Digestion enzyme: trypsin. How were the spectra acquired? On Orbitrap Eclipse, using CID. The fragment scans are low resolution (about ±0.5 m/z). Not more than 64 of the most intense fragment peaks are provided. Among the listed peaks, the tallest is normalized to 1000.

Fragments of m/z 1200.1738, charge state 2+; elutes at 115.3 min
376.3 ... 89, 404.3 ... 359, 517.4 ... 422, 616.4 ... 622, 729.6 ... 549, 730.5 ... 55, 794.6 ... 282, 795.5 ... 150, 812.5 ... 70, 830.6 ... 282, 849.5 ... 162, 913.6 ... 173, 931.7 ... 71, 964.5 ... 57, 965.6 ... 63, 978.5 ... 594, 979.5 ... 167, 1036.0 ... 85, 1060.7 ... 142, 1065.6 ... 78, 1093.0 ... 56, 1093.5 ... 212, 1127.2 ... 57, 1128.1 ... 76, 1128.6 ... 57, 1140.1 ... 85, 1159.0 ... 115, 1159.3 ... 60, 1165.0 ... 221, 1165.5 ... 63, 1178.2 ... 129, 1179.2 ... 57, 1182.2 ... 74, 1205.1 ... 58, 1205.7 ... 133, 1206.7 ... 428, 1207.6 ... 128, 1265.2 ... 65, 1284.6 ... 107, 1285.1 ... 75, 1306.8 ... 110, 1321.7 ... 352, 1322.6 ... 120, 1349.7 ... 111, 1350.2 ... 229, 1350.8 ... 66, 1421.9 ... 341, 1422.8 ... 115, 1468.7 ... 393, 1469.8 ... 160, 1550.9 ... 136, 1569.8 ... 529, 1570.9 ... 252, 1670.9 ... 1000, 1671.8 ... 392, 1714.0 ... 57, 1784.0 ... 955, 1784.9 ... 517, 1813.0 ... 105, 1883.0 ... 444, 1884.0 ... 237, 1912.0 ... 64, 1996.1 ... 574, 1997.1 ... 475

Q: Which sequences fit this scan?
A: [TMTpro]-VLVLTTFDLDEYVVEALR - 99%

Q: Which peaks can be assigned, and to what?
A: 1670.9 y14; 1784.0 y15; 616.4 b3; 978.5 y8; 1996.1 y17; 729.6 b4; 1569.8 y13; 1784.9 y15 iso1; 1997.1 y17 iso1; 1883.0 y16; 1206.7 y10; 517.4 b2; 1468.7 y12; 1671.8 y14 iso1; 404.3 b1; 1321.7 y11; 1421.9 b10; 830.6 b5; 1570.9 y13 iso1; 1884.0 y16 iso1; 1093.5 y9; 913.6 b6-H2O; 979.5 y8 iso1; 849.5 y7; 1469.8 y12 iso1; 1060.7 b7-H2O; 1550.9 b11; 1207.6 y10 iso1; 1322.6 y11 iso1; 1422.8 b10 iso1; 1306.8 b9; 1813.0 b13; 376.3 a1; 931.7 b6; 812.5 b5-H2O; 1912.0 b14; 1714.0 b12; 730.5 b4 iso1

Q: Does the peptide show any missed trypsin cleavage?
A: Missed cleavages: none.